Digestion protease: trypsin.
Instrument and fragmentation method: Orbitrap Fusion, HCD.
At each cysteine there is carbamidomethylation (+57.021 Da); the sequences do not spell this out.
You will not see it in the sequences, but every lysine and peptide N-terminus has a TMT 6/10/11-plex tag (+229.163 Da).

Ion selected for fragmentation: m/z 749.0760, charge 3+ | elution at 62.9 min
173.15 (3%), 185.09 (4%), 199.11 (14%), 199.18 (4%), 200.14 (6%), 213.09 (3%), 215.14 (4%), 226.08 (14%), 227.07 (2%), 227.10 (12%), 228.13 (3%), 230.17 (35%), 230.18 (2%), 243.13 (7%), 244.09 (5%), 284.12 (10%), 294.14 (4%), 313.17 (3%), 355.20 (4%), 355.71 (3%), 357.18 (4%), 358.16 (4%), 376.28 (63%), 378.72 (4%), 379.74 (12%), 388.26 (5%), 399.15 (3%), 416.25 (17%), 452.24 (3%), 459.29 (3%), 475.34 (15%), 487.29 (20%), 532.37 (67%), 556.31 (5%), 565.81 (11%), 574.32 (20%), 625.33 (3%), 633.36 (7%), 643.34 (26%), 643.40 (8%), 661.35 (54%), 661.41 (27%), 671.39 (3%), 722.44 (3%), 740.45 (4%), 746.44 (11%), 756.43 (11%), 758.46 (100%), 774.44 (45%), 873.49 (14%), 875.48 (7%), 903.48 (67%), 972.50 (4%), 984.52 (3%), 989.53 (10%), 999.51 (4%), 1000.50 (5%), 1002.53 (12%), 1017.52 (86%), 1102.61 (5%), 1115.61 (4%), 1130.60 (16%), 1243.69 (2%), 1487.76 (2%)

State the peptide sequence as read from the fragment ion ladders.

The uncharged mass of the precursor at m/z 749.0760 (3+) is 2244.206 Da.

y fragments, read from the C-terminus, starting with one water and one proton (19.018):
y1 376.28: +357.26 = K(+229.16)
y2 475.34: +99.06 = V
y3 532.37: +57.03 = G
y4 661.41: +129.04 = E
y5 758.46: +97.05 = P
y6 873.49: +115.03 = D
y7 1002.53: +129.04 = E
y8 1115.61: +113.08 = L/I
From the end of the y ladder to the whole peptide (MH+): 1129.60 = a gap, left open

Beginning at a proton (1.007), read the b ions from the N-terminus:
b1 416.25: +415.24 = W with the terminal +229.16
b2 487.29: +71.04 = A
b3 574.32: +87.03 = S
b4 661.35: +87.03 = S
b5 774.44: +113.09 = L/I
b6 903.48: +129.04 = E
b7 1017.52: +114.04 = N
b8 1130.60: +113.08 = L/I
b9 1243.69: +113.09 = L/I
b11 1487.76: +244.07 = tentatively D + E, or M(+15.99) + P, order unknown

The peptide comes out as WASSLENLLEDPEGVK, calculated mass 2244.204 Da. The masses do not tell L from I, so that choice is not read from the ladders.

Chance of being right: 0.99
Fragment ions: 758.46 = y(5), 1017.52 = b(7), 532.37 = y(3), 903.48 = b(6), 376.28 = y(1), 661.35 = b(4), 774.44 = b(5), 230.17 = whole tag, 661.41 = y(4), 643.34 = b(4)-18, 574.32 = b(3), 487.29 = b(2), 416.25 = b(1), 1130.60 = b(8), 475.34 = y(2), 199.11 = PE-28 internal, 873.49 = y(6), 226.08 = EN-18 internal, 227.10 = PE internal, 379.74 = y(5)(2+), 1002.53 = y(7), 746.44 = a(5), 756.43 = b(5)-18, 284.12 = PEG internal, 989.53 = a(7), 643.40 = y(4)-18, 243.13 = LE internal, 633.36 = a(4), 875.48 = a(6), 200.14 = NL-28 internal, 244.09 = EN internal, 1102.61 = a(8), 556.31 = b(3)-18, 1000.50 = b(7)-17, 388.26 = a(1), 215.14 = LE-28 internal, 357.18 = LEN internal, 358.16 = LED internal, 1115.61 = y(8), 185.09 = DP-28 internal, 740.45 = y(5)-18, 999.51 = b(7)-18, 213.09 = DP internal, 459.29 = a(2), 984.52 = y(7)-18, 399.15 = DPEG internal, 228.13 = NL internal, 1243.69 = b(9), 1487.76 = b(11)